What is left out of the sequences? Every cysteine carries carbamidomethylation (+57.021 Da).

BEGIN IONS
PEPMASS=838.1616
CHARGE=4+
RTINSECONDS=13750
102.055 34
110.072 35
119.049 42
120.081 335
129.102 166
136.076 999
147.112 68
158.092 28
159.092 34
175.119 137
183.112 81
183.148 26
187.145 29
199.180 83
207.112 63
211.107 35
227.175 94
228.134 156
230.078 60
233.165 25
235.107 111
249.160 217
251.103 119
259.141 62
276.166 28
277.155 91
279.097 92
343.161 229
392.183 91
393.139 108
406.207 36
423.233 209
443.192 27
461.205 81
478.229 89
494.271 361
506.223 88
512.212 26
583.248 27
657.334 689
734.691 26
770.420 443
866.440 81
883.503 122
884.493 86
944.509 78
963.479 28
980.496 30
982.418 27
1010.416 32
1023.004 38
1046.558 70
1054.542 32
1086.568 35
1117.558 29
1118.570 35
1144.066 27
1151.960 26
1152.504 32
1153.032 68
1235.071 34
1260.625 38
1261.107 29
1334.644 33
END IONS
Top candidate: LNDYIFSFDKM[+15.9949]LDDRGNTAAYLLYAFTR (confidence 0.90)
Modified residues: oxidation on M11 | Molecular formula: C153H225N37O46S | Monoisotopic mass: 3348.6125 Da | Backbone bonds with an ion: 13 of 27 | Protein: Arginine--tRNA ligase, cytoplasmic (RARS1, P54136) | Neutral mass: 3348.617 Da
Annotated peaks:
ion	m/z
immonium F	120.081
immonium Y	136.076
y1-NH3	158.092
y1	175.119
internal-LL-CO	199.180
internal-FS-CO	207.112
b2-NH3	211.107
internal-LL	227.175
b2	228.134
internal-ND	230.078
internal-FS	235.107
internal-YI-CO	249.160
internal-DY-CO	251.103
y2-NH3	259.141
y2	276.166
internal-YI	277.155
internal-DY	279.097
b3	343.161
internal-DYI	392.183
internal-NDY	393.139
y3-NH3	406.207
y3	423.233
a4	478.229
y4	494.271
b4	506.223
y5	657.334
y6	770.420
y15++	866.440
y7	883.503
y17++	980.496
y8	1046.558

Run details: The sample was taken from Homo sapiens. Sample conditions: material: fibroblast cells; treatment: interleukin 1-beta; extract: nuclear protein fraction; method: data-dependent LC-MS/MS, Q Exactive, label-free. Proteins were cut into peptides with trypsin. Fragmentation by HCD.